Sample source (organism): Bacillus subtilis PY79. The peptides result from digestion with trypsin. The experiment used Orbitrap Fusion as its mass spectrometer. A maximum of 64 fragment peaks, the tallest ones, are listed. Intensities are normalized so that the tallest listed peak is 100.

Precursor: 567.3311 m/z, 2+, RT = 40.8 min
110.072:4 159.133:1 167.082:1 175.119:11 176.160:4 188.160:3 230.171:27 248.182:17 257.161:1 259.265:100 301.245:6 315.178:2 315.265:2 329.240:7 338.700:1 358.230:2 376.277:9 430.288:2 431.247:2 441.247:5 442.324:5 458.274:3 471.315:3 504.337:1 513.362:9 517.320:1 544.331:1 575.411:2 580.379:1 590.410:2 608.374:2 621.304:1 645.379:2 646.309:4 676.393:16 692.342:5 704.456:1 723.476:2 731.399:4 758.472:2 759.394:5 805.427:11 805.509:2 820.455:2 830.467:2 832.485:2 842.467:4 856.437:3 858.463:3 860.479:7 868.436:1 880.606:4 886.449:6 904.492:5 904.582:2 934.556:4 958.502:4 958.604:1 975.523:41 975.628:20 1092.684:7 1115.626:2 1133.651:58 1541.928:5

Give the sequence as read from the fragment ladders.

For the precursor at m/z 567.3311 in charge state 2+, the neutral mass is 1132.648 Da.

In the y series, reading runs from the C-terminus and begins at water plus a proton (19.018):
y1 175.119: +156.101 = R
y? 458.274: +283.155 = an unread stretch
y? 621.304: +163.030 = M(+31.99)
y? 692.342: +71.038 = A
y? 805.427: +113.085 = L/I
Spacing between the final y ion and MH+: 328.23 = V with the terminal +229.16

Start at 1.007 (a proton) and follow the b series from the N-terminus:
b1 329.240: +328.233 = V with the terminal +229.16
b2 442.324: +113.084 = L/I
b3 513.362: +71.038 = A
b4 676.393: +163.031 = M(+31.99)
b6 860.479: +184.086 = perhaps P + S (order unknown)
Whole peptide (MH+, less water) minus the last b ion: 255.17 = perhaps R + V (order unknown)

Given the precursor mass, the b ion at 860.479 and the y ion at 175.119 break bonds that are 99.06 apart: V

These singly charged ions give only part of the sequence: (tmt)-VLAM(diox)<184.086>VR. Mass does not tell L from I, so L stands for either.

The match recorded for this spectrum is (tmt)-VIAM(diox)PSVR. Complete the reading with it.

184.086 Da is PS, whose residues add up to 184.085.
Calculated mass 1132.648 Da; observed 1132.648 Da.

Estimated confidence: 90%
Annotated peaks:
230.171: intact tag
676.393: b(4)
175.119: y(1)
805.427: y(7)
513.362: b(3)
329.240: b(1)
860.479: b(6)
301.245: a(1)
441.247: y(4)-17
442.324: b(2)
692.342: y(6)
842.467: b(6)-18
458.274: y(4)
832.485: a(6)
621.304: y(5)
257.161: y(2)-17